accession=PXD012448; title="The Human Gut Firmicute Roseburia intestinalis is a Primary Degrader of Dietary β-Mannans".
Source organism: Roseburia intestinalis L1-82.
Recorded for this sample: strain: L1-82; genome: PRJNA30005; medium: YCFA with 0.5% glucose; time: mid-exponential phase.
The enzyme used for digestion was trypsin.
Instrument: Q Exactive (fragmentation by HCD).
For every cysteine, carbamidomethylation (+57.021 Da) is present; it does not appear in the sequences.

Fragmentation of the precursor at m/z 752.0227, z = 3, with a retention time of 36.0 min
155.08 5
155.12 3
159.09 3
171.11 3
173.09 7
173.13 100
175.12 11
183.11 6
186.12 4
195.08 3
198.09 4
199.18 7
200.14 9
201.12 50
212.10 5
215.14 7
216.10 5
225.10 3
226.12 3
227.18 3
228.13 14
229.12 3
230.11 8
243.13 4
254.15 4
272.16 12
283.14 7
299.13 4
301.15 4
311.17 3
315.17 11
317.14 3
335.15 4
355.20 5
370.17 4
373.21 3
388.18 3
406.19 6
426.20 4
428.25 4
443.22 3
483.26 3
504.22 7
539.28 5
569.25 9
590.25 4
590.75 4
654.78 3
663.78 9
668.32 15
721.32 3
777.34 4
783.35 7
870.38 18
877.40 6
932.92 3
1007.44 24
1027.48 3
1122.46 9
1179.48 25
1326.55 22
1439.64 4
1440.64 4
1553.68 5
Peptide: TVATQSLNIFGDHSDVYACR [0.99]
Chemical formula: C96H148N28O33S
Precursor error: -1.0 ppm
Intensity explained: 89%
Cleavages seen: 17 of 19
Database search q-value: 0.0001
From protein: Pyruvate:ferredoxin oxidoreductase (nifJ, C7GD83)
Position in protein: 115-134
Observed mass: 2253.046 Da
Order taken from the database: T1-V2, S6-L7
Explained peaks:
155.08  AT-H2O internal
171.11  VA internal
173.09  AT internal
173.13  a2
175.12  y1
183.11  b2-H2O
198.09  QS-H2O internal
200.14  LN-CO internal
201.12  b2
212.10  TQ-H2O internal
216.10  QS internal
225.10  HS internal
228.13  LN internal
230.11  TQ internal
254.15  b3-H2O
272.16  b3
283.14  ATQ-H2O internal
299.13  TQS-H2O internal
301.15  ATQ internal
315.17  SLN internal
317.14  TQS internal
335.15  y2
355.20  b4-H2O
373.21  b4
388.18  ATQS internal
406.19  y3
428.25  SLNI internal
443.22  QSLN internal
483.26  b5-H2O
504.22  y8++
569.25  y4
590.25  y10++
590.75  y10++ 13C
654.78  y11-H2O++
663.78  y11++
668.32  y5
777.34  y13++
783.35  y6
870.38  y7
877.40  y15++
932.92  y16-NH3++
1007.44  y8
1027.48  y18++
1122.46  y9
1179.48  y10
1326.55  y11
1439.64  y12
1440.64  y12 13C
1553.68  y13